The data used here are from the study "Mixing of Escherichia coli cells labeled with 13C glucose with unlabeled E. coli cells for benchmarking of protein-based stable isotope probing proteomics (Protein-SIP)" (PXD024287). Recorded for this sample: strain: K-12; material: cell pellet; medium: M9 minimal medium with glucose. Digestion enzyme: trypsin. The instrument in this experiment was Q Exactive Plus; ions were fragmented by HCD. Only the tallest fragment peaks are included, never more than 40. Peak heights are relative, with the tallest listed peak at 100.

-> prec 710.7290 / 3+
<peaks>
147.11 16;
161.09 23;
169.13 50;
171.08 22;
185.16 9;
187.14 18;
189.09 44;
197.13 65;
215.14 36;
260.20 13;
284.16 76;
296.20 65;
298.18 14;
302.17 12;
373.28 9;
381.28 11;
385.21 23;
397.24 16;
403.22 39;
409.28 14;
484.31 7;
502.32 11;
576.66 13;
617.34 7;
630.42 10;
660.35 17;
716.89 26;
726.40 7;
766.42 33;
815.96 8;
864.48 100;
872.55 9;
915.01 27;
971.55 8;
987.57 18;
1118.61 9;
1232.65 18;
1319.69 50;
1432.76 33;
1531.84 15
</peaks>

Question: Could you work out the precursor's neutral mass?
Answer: (m/z − 1.00728) × 3 = 2129.165 Da.

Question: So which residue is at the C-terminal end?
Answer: K, that is, lysine.

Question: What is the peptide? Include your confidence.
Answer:
1) STLTPVVISNMDEIKELIK (confidence 0.99)

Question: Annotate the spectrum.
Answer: 864.48: y_15++, 284.16: b_3-H2O, 197.13: int. PV, 296.20: int. PVV, 169.13: int. PV-CO, 1319.69: y_11, 189.09: b_2, 403.22: b_4, 215.14: int. TL, 766.42: y_13++, 1432.76: y_12, 915.01: y_16++, 716.89: y_12++, 161.09: a_2, 385.21: b_4-H2O, 171.08: b_2-H2O, 187.14: y_3++, 1232.65: y_10, 987.57: y_8, 660.35: y_11++, 397.24: int. TPVV, 147.11: y_1, 1531.84: y_13, 409.28: int. PVVI, 298.18: int. TPV, 260.20: y_2, 302.17: b_3, 502.32: y_4, 630.42: y_5, 872.55: y_7, 1118.61: y_9, 373.28: y_3, 971.55: y_17++, 815.96: y_14++, 484.31: y_4-H2O

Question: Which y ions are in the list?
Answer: y1, y2, y3, y4, y5, y7, y8, y9, y10, y11, y12, y13, y14, y15, y16 and y17.

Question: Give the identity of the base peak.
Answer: The peak at m/z 864.48 is assigned to y_15++, which represents the last 15 residues (PVVISNMDEIKELIK), charge 2+.

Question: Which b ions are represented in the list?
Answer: b2, b3 and b4.